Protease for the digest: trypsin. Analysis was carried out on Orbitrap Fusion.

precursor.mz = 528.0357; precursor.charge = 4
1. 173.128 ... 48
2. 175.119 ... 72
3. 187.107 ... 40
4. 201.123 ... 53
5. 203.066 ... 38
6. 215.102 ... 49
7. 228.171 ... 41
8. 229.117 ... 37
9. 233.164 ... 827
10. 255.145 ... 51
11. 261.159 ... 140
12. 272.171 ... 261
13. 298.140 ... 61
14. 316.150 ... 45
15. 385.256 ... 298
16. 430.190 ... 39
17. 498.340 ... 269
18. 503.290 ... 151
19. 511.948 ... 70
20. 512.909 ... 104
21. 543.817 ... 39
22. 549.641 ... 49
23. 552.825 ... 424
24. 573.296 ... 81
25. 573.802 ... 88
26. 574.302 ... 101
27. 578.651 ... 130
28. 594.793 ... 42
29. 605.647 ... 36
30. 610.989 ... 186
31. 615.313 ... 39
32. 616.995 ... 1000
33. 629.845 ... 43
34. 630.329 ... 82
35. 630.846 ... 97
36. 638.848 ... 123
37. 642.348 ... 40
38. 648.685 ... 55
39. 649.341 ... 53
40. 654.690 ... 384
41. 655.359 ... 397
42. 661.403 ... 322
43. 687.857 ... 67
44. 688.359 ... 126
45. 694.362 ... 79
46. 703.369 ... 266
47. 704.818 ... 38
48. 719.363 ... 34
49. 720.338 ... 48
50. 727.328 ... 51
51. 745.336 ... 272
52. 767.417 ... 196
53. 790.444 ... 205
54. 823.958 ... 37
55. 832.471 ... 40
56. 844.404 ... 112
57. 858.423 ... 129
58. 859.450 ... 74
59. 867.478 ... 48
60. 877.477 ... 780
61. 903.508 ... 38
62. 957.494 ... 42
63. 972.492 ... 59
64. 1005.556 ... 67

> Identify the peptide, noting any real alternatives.
FLDSLKEGDVKSEYLLPR
Assignment confidence: 0.99

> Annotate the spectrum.
175.12: y1, 272.17: y2, 385.26: y3, 498.34: y4, 661.40: y5, 790.44: y6, 877.48: y7, 503.29: y8 2+, 552.83: y9 2+, 638.85: y11 2+, 703.37: y12 2+, 767.42: y13 2+, 511.95: y13 3+, 823.96: y14 2+, 549.64: y14 3+, 867.48: y15 2+, 578.65: y15 3+, 617.00: y16 3+, 654.69: y17 3+, 261.16: b2, 255.15: y2-NH3, 543.82: y9-H2O 2+, 629.85: y11-H2O 2+, 630.33: y11-NH3 2+, 694.36: y12-H2O 2+, 233.16: a2, 173.13: internal SL-CO, 187.11: internal DV-CO, 201.12: internal SL, 203.07: internal DS, 215.10: internal DV, 228.17: internal VK, 229.12: internal LD, 298.14: internal LDS-H2O, 316.15: internal LDS, 430.19: internal KEGD

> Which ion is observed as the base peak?
The signal at m/z 616.995 corresponds to y16 3+, namely the last 16 residues (DSLKEGDVKSEYLLPR), charge 3+.

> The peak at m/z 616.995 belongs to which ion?
m/z: 616.995 | Ion: y16 3+ | Description: the last 16 residues (DSLKEGDVKSEYLLPR), charge 3+

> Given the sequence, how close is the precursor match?
The deviation from the calculated m/z of 528.0361 is -0.8 ppm.

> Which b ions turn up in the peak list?
b2.